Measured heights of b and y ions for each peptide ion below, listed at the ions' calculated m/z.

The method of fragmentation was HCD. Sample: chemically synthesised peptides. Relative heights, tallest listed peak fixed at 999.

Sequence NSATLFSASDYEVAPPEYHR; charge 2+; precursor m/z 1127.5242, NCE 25
175.119 50 y1
273.119 10 b3
312.178 40 y2
374.167 50 b4
475.241 50 y3
487.251 20 b5
634.320 60 b6
701.337 60 y5
721.352 10 b7
792.389 10 b8
798.389 999 y6
869.426 280 y7
884.402 10 y15++
940.944 10 y16++
968.495 80 y8
991.468 40 y17++
994.448 70 b10
1097.537 70 y9
1157.511 20 b11
1260.601 90 y10
1286.554 40 b12
1375.628 50 y11
1385.622 90 b13
1456.659 150 b14
1462.660 110 y12
1533.697 70 y13
1620.729 110 y14
1767.797 40 y15

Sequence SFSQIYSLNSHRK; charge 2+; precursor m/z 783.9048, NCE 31
147.113 20 y1
235.108 430 b2
303.214 80 y2
322.140 100 b3
421.236 10 y7++
440.273 70 y3
450.198 230 b4
502.767 60 y8++
527.305 110 y4
559.309 80 y9++
563.282 130 b5
623.339 100 y10++
641.348 210 y5
666.855 290 y11++
710.852 40 b12++
726.346 20 b6
740.389 50 y12++
754.432 160 y6
813.378 20 b7
841.464 500 y7
1004.527 999 y8
1117.611 330 y9
1245.670 70 y10
1332.702 100 y11

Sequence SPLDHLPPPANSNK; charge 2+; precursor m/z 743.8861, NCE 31
147.113 30 y1
185.092 30 b2
348.188 20 y3
413.203 70 b4
429.229 20 b8++
462.231 20 y4
533.268 30 y5
550.262 190 b5
630.321 100 y6
663.346 390 b6
727.373 250 y7
760.399 40 b7
824.426 999 y8
937.510 90 y9

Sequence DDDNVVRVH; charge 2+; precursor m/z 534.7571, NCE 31
156.077 999 y1
231.061 260 b2
255.145 100 y2
305.195 20 y5++
346.088 190 b3
362.217 100 y6++
407.688 20 b7++
411.246 370 y3
419.730 230 y7++
460.131 230 b4
477.244 120 y8++
510.315 879 y4
559.199 140 b5
609.383 250 y5
723.426 200 y6
814.369 150 b7
838.453 190 y7
913.437 160 b8

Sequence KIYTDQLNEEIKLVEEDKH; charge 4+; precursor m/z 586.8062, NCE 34
156.077 999 y1
242.186 90 b2
284.172 90 y2
311.166 10 b5++
375.195 20 b6++
399.199 50 y3
405.250 70 b3
499.269 50 y8++
506.297 50 b4
528.241 50 y4
555.811 50 y9++
620.333 80 y10++
621.324 220 b5
649.342 20 b16+++
657.284 120 y5
684.854 100 y11++
739.374 30 y18+++
741.875 200 y12++
749.383 270 b6
756.352 100 y6
798.417 60 y13++
862.467 50 b7
869.436 110 y7
919.960 30 y15++
970.484 10 y16++
997.531 70 y8
1110.615 20 y9